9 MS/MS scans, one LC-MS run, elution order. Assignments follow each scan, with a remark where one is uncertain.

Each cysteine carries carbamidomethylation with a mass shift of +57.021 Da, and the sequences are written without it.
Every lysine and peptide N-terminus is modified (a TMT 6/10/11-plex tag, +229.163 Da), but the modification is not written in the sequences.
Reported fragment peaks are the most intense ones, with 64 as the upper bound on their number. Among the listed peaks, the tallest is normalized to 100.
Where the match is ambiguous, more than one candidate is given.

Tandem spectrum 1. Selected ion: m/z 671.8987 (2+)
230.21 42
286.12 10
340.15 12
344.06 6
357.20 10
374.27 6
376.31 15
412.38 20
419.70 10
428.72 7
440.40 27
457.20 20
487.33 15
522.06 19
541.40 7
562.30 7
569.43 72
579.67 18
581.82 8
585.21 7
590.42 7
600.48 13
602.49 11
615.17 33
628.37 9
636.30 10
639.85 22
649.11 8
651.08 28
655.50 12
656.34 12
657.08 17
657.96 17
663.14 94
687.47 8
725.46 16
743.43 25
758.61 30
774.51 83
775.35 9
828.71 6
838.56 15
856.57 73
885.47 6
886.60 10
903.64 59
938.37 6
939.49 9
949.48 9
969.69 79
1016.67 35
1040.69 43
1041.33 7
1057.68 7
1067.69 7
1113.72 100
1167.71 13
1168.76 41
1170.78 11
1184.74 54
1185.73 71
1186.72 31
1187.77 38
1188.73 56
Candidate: PIESSILAQR - high, 99%
PTMs: only the fixed ones
Protein's organism: Homo sapiens
Peak identities:
663.14 precursor-H2O^2
774.51 y7
969.69 b7
856.57 b6
569.43 b3
903.64 y8
1040.69 b8
1168.76 b9
1016.67 y9
440.40 b2
743.43 b5
412.38 a2
725.46 b5-H2O
487.33 y4
838.56 b6-H2O
600.48 y5
656.34 b4
886.60 y8-NH3
357.20 y3-NH3
775.35 y7+i
628.37 a4
687.47 y6
541.40 a3
885.47 y8-H2O
828.71 a6
374.27 y3

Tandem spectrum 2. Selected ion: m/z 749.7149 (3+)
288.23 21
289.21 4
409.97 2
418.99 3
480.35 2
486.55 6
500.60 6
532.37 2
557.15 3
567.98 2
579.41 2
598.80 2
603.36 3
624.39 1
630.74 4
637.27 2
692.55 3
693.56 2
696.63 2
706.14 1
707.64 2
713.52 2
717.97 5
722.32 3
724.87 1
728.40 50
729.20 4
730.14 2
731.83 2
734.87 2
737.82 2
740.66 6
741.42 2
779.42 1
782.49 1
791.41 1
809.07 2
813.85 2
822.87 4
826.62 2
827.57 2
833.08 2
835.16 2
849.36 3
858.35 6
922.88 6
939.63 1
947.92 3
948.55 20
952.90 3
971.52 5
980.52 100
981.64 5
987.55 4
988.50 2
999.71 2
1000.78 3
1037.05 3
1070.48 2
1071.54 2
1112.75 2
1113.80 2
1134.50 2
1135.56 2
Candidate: IHVLSGYLM(+15.99)CSHAEDLR via the M+1 peak - high, 99%
PTMs: oxidation on M9
Protein's organism: Homo sapiens
Peak identities:
288.23 y2
987.55 y8
603.36 y5
692.55 b4
480.35 b2
567.98 y9^2
999.71 b7
827.57 y7
988.50 y8+i
1134.50 y9
1112.75 b8

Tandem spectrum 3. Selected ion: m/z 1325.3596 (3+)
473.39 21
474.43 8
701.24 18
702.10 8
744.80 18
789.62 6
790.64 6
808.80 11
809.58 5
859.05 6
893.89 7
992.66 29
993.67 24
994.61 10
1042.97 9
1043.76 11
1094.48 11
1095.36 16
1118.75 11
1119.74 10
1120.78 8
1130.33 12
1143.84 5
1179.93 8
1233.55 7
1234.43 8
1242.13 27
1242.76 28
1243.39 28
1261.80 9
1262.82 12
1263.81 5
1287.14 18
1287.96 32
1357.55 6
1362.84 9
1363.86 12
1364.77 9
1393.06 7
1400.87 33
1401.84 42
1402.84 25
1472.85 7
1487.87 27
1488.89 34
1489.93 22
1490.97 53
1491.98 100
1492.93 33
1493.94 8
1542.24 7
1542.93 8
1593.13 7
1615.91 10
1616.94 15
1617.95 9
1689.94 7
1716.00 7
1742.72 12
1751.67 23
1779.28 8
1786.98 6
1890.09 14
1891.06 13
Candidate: STPSTSTTPTATQPTSLGQLAVQSPGQSN(+0.98)QTTNPK via the M+1 peak - low, 40%; or STPSTSTTPTATQPTSLGQLAVQSPGQSNQ(+0.98)TTNPK via the M+1 peak - very low, 15%; or STPSTSTTPTATQPTSLGQLAVQSPGQ(+0.98)SNQTTNPK via the M+1 peak - very low, 10%; or STPSTSTTPTATQPTSLGQLAVQSPGQSNQTTN(+0.98)PK via the M+1 peak - very low, 10%; or something unlisted - very low, 25%
Peak identities (first sequence):
1490.97 b13
1401.84 y11
1488.89 y12
992.66 b8
1243.39 b23^2
1242.13 y22^2
1402.84 y11+i
1489.93 y12+i
473.39 y2
1287.14 b24^2
1616.94 y13
1363.86 b26^2
1094.48 b20^2
1119.74 y8
1617.95 y13+i
1261.80 b11
1362.84 b12
1042.97 y18^2
474.43 y2+i
1234.43 b23-H2O^2
1716.00 y14
1472.85 b13-H2O
1542.24 y28^2
790.64 b6
1786.98 y15
789.62 y5

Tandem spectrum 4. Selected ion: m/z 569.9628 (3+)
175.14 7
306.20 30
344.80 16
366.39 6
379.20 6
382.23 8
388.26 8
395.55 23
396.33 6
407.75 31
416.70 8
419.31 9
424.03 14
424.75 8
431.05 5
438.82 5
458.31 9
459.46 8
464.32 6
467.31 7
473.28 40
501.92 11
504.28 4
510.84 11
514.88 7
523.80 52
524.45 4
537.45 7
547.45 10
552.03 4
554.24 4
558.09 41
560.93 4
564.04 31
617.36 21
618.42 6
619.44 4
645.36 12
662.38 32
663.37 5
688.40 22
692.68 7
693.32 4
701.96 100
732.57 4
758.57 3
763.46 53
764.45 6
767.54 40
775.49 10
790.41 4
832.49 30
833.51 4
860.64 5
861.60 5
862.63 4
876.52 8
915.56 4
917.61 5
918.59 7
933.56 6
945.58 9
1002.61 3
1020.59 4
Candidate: CGGIASGLTDQLMR - high, 99%
PTMs: only the fixed ones
Protein's organism: Homo sapiens
Peak identities:
701.96 b12^2
763.46 y6
523.80 b9^2
767.54 b13^2
473.28 b8^2
662.38 y5
564.04 precursor-H2O^3
407.75 b7-H2O^2
832.49 b7
306.20 y2
688.40 b5
617.36 b4
344.80 b5^2
645.36 b11^2 or y5-NH3
510.84 y9^2
501.92 y9-H2O^2
547.45 y4
775.49 b6
419.31 y3
945.58 b8
458.31 y8-H2O^2
382.23 y6^2
416.70 b7^2
876.52 y7
514.88 b9-H2O^2
175.14 y1
467.31 y8^2
933.56 y8
764.45 y6+i
464.32 b8-H2O^2
618.42 b4+i
663.37 y5+i
438.82 y7^2
1020.59 y9
504.28 b3
915.56 y8-H2O
833.51 b7+i
1002.61 y9-H2O

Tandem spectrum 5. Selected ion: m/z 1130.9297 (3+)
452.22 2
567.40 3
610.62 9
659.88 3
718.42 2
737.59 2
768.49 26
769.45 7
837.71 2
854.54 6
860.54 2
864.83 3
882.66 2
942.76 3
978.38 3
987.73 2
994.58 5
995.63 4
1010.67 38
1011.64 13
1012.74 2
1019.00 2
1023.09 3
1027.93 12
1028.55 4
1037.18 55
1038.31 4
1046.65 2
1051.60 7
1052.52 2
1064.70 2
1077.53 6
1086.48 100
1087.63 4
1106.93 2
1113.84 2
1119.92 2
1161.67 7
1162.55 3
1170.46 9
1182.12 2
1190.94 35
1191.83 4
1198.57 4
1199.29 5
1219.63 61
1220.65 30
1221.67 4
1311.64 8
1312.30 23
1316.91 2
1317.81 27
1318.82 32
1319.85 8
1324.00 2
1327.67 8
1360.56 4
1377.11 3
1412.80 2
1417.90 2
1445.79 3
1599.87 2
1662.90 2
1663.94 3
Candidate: HISPAFQPPLPPTDGSTVVPAGPEPPPQSSR via the M+1 peak - fairly high, 90%
PTMs: only the fixed ones
Protein's organism: Homo sapiens
Peak identities:
1086.48 b19^2
1219.63 y12
1037.18 y21^2
1010.67 b7
1190.94 y24^2
1318.82 y13
1220.65 y12+i
1317.81 b10
768.49 y7
1011.64 b7+i
1170.46 b21^2
610.62 y12^2
1319.85 y13+i
769.45 y7+i
1051.60 y10
854.54 a6
994.58 y9
995.63 y9+i
567.40 b3
1663.94 y17+i
882.66 b6
1052.52 y10+i
1662.90 y17
1417.90 y14

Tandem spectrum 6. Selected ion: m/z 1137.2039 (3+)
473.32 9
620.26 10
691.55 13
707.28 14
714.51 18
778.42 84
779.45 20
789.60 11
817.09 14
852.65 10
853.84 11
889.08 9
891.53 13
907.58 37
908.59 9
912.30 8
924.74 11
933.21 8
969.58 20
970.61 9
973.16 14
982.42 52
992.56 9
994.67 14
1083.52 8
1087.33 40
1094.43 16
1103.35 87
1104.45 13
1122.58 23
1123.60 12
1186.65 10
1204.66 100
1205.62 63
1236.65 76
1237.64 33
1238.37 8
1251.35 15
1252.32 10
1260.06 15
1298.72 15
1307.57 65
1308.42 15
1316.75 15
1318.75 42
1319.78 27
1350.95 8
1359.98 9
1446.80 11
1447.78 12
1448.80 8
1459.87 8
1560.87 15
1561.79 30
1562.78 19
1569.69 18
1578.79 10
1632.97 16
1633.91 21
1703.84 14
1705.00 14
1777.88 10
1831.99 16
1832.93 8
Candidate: SMMQSLSQNPDLAAQMQN(+0.98)PDTLSAM(+15.99)SNPR - low, 55%; or SMMQSLSQNPDLAAQMQ(+0.98)NPDTLSAM(+15.99)SNPR - very low, 15%; or SMMQSLSQNPDLAAQ(+0.98)MQNPDTLSAM(+15.99)SNPR - very low, 10%; or SMMQSLSQNPDLAAQMQNPDTLSAM(+15.99)SNPR via the M+1 peak - very low, 5%
The 1 Da shift has two readings: isotope or deamidation.
Protein's organism: Homo sapiens
Peak identities (first sequence):
1204.66 y11
1103.35 b18^2
778.42 y7
1236.65 b9
1307.57 b22-H2O^2
1205.62 y11+i
982.42 b16^2
1087.33 y20^2
907.58 b6
1237.64 b9+i
1561.79 b12
1122.58 b8
779.45 y7+i
1562.78 b12+i
1569.69 b27^2
1632.97 b13
1831.99 b15
1316.75 b22^2 or b10-NH3
1260.06 b21^2
1560.87 b27-H2O^2
1251.35 b21-H2O^2
1703.84 b14
1705.00 b14+i
994.67 b7
691.55 y6
891.53 y8
1123.60 b8+i
1447.78 y13
853.84 y15^2
1186.65 y11-H2O
620.26 y5
1578.79 y14
852.65 b14^2
1777.88 y16
992.56 y9
908.59 b6+i
473.32 y4
1832.93 b15+i

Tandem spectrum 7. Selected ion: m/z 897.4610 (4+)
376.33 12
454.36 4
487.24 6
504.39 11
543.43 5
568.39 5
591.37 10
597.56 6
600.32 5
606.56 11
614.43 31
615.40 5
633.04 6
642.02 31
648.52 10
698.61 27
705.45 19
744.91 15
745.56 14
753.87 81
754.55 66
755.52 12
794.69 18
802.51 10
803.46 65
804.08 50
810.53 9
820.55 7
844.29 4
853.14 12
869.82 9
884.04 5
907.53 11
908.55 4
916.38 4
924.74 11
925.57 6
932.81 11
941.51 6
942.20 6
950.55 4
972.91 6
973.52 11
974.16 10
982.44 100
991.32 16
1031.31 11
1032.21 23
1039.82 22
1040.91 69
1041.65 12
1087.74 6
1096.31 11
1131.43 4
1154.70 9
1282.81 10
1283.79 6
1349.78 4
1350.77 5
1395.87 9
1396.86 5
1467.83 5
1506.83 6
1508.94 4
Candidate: AELAPVNTEGALLDNGSVVPNCDISN(+0.98)GGSQK via the M+1 peak - fairly high, 90%
PTMs: deamidation on N26
Protein's organism: Homo sapiens
Peak identities:
982.44 y17^2
753.87 y12^2
1040.91 b19^2
803.46 y13^2 or y6-NH3
614.43 b4
642.02 b11^2
698.61 b12^2
1039.82 y18^2
705.45 y5
991.32 b18^2
853.14 y14^2
376.33 y1
606.56 b10^2
1096.31 y19^2
907.53 y7
932.81 b17-H2O^2
504.39 y2
591.37 y3
648.52 y4 or y10^2
802.51 y6-H2O
1282.81 b11
1395.87 b12
869.82 b15^2
810.53 b6
1154.70 b9
820.55 y6
941.51 b17^2
1506.83 y12
615.40 b4+i
543.43 b3
1396.86 b12+i
568.39 y9^2
454.36 y7^2
908.55 y7+i
1508.94 b13

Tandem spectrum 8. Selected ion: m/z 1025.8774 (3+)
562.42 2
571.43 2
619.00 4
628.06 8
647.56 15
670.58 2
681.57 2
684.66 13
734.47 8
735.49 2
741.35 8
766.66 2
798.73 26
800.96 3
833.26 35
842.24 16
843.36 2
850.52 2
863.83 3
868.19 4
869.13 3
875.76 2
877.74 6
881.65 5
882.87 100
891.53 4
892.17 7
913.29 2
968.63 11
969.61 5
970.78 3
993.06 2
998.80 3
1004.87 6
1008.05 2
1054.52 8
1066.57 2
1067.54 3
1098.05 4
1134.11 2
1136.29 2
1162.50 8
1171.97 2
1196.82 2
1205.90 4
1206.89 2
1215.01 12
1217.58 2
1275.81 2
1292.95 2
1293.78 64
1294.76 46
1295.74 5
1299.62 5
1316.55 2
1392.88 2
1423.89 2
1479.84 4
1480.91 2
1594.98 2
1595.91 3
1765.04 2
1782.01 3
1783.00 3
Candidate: AM(+15.99)IPGDHSSIIIDSVPEVSFSPSSK via the M+1 peak - high, 98%
PTMs: oxidation on M2
Protein's organism: Homo sapiens
Peak identities:
882.87 b15-H2O^2
1293.78 y10
1294.76 y10+i
833.26 b14-H2O^2
798.73 b13^2
842.24 b14^2
647.56 y4
684.66 b11^2
1215.01 b21^2
968.63 y7
734.47 y5
1054.52 b8 or y18^2
628.06 b10^2
1004.87 b17^2
969.61 y7+i
881.65 y6
1479.84 y12
891.53 b15^2
1595.91 b13
1782.01 b15
1783.00 b15+i
1067.54 y8
1275.81 y10-H2O
1392.88 y11
735.49 y5+i
1480.91 b12
1594.98 y13

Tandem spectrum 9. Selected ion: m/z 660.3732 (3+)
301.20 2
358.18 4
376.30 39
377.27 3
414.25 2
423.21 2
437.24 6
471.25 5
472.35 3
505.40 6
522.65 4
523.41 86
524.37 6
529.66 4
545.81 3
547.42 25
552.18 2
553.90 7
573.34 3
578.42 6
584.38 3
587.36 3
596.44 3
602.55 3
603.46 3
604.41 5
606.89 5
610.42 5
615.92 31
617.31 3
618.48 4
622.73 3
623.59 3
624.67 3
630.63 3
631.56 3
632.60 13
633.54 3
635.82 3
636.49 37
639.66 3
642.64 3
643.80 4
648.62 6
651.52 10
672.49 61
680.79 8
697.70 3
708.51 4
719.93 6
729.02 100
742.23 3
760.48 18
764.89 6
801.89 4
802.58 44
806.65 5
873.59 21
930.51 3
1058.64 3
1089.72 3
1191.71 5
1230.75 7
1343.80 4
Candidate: AN(+0.98)GMGVIGQDGLLFK - medium, 75%; or something unlisted - very low, 25%
Peak identities:
729.02 b13^2
523.41 y2
672.49 b12^2
802.58 b14^2
376.30 y1
636.49 y3
615.92 b11^2
873.59 b7
760.48 b6
1230.75 b11
553.90 y8^2
524.37 y2+i
505.40 y2-H2O
578.42 b10-H2O^2
806.65 y5
604.41 b4
610.42 y9^2
606.89 b11-H2O^2
618.48 y3-H2O
1343.80 b12
1058.64 b9
377.27 y1+i
930.51 b8
1089.72 y8-NH3

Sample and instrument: The sample was obtained from Homo sapiens. Recorded for this sample: run type: fraction series; strain: Jurkat; material: cells; health: T-cell acute lymphoblastic leukemia cell line; time: 4 hours; tmt channels: vehicle (DMSO) x3, ALV1 1 µM, ALV2 1 µM; fraction: 17. The proteins were cleaved with trypsin. The instrument was Orbitrap Fusion Lumos, and the fragmentation method was CID. Expect fragment mass errors of up to 0.5 m/z.